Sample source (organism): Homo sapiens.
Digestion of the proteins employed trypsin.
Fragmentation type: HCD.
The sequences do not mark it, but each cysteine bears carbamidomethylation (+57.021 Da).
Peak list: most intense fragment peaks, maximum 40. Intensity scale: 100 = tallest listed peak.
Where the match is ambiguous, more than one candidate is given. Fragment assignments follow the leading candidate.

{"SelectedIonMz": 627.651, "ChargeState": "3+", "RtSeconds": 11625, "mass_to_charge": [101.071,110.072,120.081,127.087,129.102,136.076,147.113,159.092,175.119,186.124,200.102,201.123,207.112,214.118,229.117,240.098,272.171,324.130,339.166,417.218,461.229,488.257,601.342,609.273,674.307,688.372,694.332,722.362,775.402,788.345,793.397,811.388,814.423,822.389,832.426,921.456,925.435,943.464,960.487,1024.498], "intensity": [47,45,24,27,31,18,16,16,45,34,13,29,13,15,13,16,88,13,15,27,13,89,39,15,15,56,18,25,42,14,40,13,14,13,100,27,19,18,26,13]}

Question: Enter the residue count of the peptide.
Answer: 17 residues in total.

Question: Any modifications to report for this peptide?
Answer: No, nothing to report.

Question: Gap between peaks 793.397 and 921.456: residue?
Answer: The observed gap, 128.059, agrees with the residue mass of glutamine (Q), 128.059.

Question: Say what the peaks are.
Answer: 175.119 [y1+], 417.218 [y3+], 488.257 [y4+], 601.342 [y5+], 688.372 [y6+], 775.402 [y7+], 832.426 [y8+], 960.487 [y9+], 609.273 [b5+], 722.362 [b6+], 793.397 [b7+], 921.456 [b8+], 461.229 [b8++], 814.423 [y8-H2O+], 943.464 [y9-NH3+], 200.102 [internal-AQ], 201.123 [internal-SL], 324.130 [internal-GHE], 101.071 [Imm-Q], 110.072 [Imm-H], 159.092 [Imm-W]

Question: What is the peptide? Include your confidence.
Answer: VWGHELAQQGSSLAQNR (almost certain, 99%)

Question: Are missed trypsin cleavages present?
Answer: None.